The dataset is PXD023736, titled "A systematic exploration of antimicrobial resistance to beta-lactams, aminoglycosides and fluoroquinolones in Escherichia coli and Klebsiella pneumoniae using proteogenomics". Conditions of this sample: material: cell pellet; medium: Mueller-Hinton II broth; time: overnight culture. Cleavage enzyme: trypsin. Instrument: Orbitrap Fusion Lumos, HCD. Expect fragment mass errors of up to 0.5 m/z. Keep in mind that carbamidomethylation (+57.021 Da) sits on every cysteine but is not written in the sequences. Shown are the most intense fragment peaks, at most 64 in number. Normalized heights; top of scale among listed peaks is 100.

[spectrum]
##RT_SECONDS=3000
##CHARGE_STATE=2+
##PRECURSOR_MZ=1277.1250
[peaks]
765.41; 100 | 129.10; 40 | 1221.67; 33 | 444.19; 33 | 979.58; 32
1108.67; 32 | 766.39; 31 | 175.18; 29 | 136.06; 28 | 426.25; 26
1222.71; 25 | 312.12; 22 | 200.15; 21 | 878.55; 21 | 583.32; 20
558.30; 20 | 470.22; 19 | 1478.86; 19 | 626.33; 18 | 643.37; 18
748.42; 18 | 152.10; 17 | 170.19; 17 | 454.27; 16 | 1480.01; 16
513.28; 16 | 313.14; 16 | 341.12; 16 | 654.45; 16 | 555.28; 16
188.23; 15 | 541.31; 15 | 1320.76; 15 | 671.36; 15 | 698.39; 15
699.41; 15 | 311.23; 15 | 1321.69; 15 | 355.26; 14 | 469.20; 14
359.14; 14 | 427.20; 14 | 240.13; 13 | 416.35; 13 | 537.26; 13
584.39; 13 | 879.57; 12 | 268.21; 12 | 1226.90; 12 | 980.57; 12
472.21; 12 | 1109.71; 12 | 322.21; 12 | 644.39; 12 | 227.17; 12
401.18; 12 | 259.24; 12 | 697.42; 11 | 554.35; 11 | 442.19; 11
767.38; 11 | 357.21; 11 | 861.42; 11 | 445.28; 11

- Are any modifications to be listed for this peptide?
  Yep: oxidation on M8.

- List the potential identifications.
  AKEDNIEM(+15.99)QGTVLETLPNTMFR
P(correct): 99%
Other contenders: none found

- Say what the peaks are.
  175.18 [y1], 322.21 [y2], 554.35 [y4], 765.41 [y6], 878.55 [y7], 979.58 [y8], 1108.67 [y9], 1221.67 [y10], 1320.76 [y11], 1478.86 [y13], 200.15 [b2], 444.19 [b4], 558.30 [b5], 671.36 [b6], 537.26 [y4-NH3], 748.42 [y6-NH3], 311.23 [b3-H2O], 312.12 [b3-NH3], 426.25 [b4-H2O], 541.31 [b5-NH3], 654.45 [b6-NH3], 416.35 [a4], 643.37 [a6], 445.28 [b4 isotope], 766.39 [y6 isotope], 879.57 [y7 isotope], 980.57 [y8 isotope], 1109.71 [y9 isotope], 1222.71 [y10 isotope], 1321.69 [y11 isotope], 1480.01 [y13 isotope]